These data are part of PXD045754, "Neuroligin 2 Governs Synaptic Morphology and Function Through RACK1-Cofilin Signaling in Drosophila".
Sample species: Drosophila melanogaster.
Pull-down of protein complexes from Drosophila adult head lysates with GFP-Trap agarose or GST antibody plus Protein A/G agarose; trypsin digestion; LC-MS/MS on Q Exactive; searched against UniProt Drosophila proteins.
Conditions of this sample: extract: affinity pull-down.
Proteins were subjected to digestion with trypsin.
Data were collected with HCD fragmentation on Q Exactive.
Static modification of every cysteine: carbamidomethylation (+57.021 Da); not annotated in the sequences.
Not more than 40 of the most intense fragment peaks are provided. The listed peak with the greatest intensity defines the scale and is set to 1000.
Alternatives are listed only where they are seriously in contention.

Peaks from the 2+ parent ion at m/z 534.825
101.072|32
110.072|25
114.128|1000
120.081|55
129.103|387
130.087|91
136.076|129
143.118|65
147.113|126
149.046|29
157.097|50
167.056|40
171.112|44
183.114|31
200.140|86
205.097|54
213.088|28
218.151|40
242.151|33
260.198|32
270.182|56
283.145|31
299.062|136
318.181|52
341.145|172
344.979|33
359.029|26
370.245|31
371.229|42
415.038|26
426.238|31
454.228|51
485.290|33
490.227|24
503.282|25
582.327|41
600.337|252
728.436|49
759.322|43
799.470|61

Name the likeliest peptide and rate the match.
1. VGLAKPDQLK (confidence 0.99)

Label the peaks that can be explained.
147.113 → y1+
260.198 → y2+
503.282 → y4+
600.337 → y5+
728.436 → y6+
799.470 → y7+
485.290 → y9++
157.097 → b2+
270.182 → b3+
130.087 → y1-NH3+
370.245 → y3-H2O+
371.229 → y3-NH3+
582.327 → y5-H2O+
129.103 → a2+
242.151 → internal GLA
341.145 → internal PDQ
454.228 → internal PDQL
101.072 → imm Q

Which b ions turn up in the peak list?
b2 and b3.

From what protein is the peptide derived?
Eukaryotic translation initiation factor eIF1 (eIF1, Q9VZS3), residues 97 to 106.